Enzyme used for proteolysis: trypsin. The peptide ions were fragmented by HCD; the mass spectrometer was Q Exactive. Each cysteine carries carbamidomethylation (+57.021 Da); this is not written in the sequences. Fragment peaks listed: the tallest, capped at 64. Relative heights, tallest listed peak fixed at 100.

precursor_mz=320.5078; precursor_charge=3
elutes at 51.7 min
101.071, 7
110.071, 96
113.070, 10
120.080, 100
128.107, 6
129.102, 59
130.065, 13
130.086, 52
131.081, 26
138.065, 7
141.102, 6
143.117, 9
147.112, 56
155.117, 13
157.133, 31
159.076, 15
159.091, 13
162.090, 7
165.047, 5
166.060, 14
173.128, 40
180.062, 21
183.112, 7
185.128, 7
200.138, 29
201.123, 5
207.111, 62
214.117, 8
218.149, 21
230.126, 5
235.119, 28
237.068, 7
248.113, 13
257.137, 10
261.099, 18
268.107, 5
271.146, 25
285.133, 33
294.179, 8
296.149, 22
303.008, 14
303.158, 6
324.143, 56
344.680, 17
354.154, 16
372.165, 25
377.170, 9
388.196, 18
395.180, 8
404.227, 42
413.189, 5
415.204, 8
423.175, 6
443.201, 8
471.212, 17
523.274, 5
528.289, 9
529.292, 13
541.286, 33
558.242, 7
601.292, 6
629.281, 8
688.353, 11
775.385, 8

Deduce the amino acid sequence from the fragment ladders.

Precursor m/z 320.5078 at 3+ works out to 958.502 Da neutral mass.

The y series is read from the C-terminus and starts from water plus a proton (19.018):
y1 147.112: +128.094 = K
y2 218.149: +71.037 = A
y3 404.227: +186.078 = W
y4 541.286: +137.059 = H
y5 688.353: +147.067 = F
y6 775.385: +87.032 = S
Subtracting the last y ion from MH+: 184.12 = possibly A + L/I (order not shown)

These singly charged ions give only part of the sequence: [gap 184.12]SFHWAK.

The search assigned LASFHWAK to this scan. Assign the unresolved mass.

184.12: LA, 184.121 by calculation
Its calculated mass is 958.502 Da, and the precursor gives 958.502.

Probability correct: 99%
Ion assignments: 110.071 H immonium, 120.080 F immonium, 129.102 y_1-H2O, 130.086 y_1-NH3, 131.081 AS-CO internal, 147.112 y_1, 157.133 a_2, 159.076 AS internal, 159.091 W immonium, 185.128 b_2, 200.138 y_2-H2O, 201.123 y_2-NH3, 218.149 y_2, 257.137 FH-CO internal, 271.146 y_4++, 285.133 FH internal, 296.149 HW-CO internal, 324.143 HW internal, 344.680 y_5++, 354.154 SFH-H2O internal, 372.165 SFH internal, 388.196 y_6++, 395.180 HWA internal, 404.227 y_3, 415.204 y_7-NH3++, 443.201 ASFH internal, 471.212 FHW internal, 523.274 y_4-H2O, 541.286 y_4, 558.242 SFHW internal, 688.353 y_5, 775.385 y_6